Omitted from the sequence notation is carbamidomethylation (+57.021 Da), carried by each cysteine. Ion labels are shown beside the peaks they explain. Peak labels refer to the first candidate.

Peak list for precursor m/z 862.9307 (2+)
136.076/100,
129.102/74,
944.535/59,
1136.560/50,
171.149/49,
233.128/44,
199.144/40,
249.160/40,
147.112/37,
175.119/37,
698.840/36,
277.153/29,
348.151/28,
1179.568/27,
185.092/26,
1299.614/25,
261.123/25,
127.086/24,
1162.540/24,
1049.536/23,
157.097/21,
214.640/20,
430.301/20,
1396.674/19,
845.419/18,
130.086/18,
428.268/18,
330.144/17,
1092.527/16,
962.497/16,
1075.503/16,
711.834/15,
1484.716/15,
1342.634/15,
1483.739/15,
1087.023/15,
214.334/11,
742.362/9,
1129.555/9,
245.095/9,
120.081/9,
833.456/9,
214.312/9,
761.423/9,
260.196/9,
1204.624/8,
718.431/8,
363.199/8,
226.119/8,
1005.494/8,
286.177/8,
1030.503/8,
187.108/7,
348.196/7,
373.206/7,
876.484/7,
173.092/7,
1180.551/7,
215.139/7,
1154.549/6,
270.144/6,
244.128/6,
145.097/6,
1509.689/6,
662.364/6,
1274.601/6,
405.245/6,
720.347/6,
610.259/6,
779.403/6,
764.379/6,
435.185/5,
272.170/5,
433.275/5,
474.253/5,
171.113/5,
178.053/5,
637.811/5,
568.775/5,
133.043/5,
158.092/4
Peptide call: no confident match
Precursor neutral mass: 1723.847 Da

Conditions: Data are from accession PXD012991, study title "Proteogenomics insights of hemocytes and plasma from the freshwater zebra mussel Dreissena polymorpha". The sample was sourced from Dreissena polymorpha. The protein sample was treated with trypsin for digestion. Mass spectrometer used: Q Exactive.